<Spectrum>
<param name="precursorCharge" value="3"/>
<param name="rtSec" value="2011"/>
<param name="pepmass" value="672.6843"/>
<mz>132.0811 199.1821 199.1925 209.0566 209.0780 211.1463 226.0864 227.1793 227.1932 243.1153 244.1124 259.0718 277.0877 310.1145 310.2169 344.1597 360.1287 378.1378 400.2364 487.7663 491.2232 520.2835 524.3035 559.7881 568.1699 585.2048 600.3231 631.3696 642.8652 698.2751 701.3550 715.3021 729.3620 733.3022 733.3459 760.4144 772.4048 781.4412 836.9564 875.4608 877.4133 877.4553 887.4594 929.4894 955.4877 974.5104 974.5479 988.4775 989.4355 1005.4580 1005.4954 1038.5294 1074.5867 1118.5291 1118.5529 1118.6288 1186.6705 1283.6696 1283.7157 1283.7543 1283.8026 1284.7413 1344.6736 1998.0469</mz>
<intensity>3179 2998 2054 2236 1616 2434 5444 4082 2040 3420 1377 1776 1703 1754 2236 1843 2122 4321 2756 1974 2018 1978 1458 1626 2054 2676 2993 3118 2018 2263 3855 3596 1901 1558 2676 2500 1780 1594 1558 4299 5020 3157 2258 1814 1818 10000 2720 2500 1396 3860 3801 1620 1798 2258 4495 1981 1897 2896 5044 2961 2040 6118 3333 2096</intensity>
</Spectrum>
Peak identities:
ion	m/z
y8	974.5104
b2-NH3	226.0864
y11	1283.7157
b15-NH3^2	877.4133
TEM(+15.99) internal	378.1378
y7	875.4608
b6-H2O	715.3021
b2	243.1153
y5	631.3696
y6	760.4144
y15^2	887.4594
PLV internal	310.2169
y8^2	487.7663
y10	1186.6705
b3	344.1597
y13^2	772.4048
b6	733.3022
y14^2	836.9564
PLVVD internal	524.3035
Match: NQTEM(+15.99)LPLVVDEKQEKV
ID confidence: weak
Close rivals: NQTEM(+15.99)IPLVVDEKQEKV, weak
Leucine and isoleucine cannot be told apart here.
Observed mass: 2015.031 Da

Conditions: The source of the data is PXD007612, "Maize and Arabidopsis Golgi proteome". The study's record names Arabidopsis thaliana and Zea mays. Protein cleavage by trypsin. Instrument = TripleTOF 5600.